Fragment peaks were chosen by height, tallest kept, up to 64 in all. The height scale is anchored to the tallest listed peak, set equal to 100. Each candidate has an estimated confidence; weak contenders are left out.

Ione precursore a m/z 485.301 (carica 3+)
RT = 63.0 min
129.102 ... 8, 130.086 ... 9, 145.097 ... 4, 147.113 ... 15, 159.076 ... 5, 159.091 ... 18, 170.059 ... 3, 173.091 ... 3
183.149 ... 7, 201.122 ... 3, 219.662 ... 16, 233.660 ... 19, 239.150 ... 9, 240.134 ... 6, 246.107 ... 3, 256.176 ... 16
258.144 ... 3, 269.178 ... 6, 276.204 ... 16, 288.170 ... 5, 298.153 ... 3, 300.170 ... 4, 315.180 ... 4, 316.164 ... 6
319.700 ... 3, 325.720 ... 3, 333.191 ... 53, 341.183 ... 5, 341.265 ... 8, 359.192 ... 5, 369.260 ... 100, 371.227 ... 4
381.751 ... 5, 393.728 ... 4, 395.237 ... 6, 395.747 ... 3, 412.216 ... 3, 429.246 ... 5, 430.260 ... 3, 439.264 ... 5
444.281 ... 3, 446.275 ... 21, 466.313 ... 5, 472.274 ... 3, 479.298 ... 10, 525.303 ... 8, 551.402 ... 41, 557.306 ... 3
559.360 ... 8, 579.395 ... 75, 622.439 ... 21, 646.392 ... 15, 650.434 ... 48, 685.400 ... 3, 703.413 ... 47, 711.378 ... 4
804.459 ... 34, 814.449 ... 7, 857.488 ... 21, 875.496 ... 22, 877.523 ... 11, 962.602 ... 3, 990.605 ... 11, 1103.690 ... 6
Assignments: y1 +K = 147.113; y2 +W = 333.191; y3 +I = 446.275; y4 +L = 559.360; y5 +S = 646.392; y6 +G = 703.413; y7 +T = 804.459; y8 +A = 875.496; b2 +VR = 256.176; b3 +I = 369.260; b4 +P = 466.313; b4++ = 233.660; b5 +I = 579.395; b6 +A = 650.434; b6++ = 325.720; y1-H2O = 129.102; y1-NH3 = 130.086; y2-H2O = 315.180; y2-NH3 = 316.164; y3-NH3 = 429.246; y6-H2O = 685.400; y7-H2O++ = 393.728; y8-H2O = 857.488; b2-NH3 = 239.150; b8-H2O++ = 395.747; b9-H2O = 877.523; b9-H2O++ = 439.264; b10-H2O = 990.605; b11-H2O = 1103.690; a3 = 341.265; a5 = 551.402; a6 = 622.439; p-H2O+++ = 479.298; AT-CO internal = 145.097; TG internal = 159.076; AT internal = 173.091; SL internal = 201.122; GSL-H2O internal = 240.134; TGS internal = 246.107; GSL internal = 258.144; IW internal = 300.170; TGSL internal = 359.192; GSLI internal = 371.227; immonium W = 159.091
Top candidate: VRIPIATGSLIWK, near certain
Elemental formula: C69H116N18O16 | Calculated monoisotopic mass: 1452.8817 Da | Explained intensity: 86% | Bonds covered: 11 of 12 | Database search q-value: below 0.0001 | Protein match: Uncharacterized protein (SMACR_04390, A0A8S8ZSW1) | Protein positions: 204-216 | Precursor neutral mass: 1452.881 Da | Order taken from the database: V1-R2

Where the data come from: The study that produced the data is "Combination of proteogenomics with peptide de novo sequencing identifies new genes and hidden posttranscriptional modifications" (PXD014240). Material from Sordaria macrospora was analysed. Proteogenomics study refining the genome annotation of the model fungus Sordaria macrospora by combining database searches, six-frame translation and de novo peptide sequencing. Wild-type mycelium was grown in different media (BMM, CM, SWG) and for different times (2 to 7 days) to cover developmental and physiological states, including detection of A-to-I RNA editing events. Sample details: strain: R19027 (wild type); genotype: wild type; genome: PRJNA391581; material: mycelium; time: 7 days; medium: BMM liquid medium; method: trypsin digestion, pH 8. The proteins were cleaved with trypsin.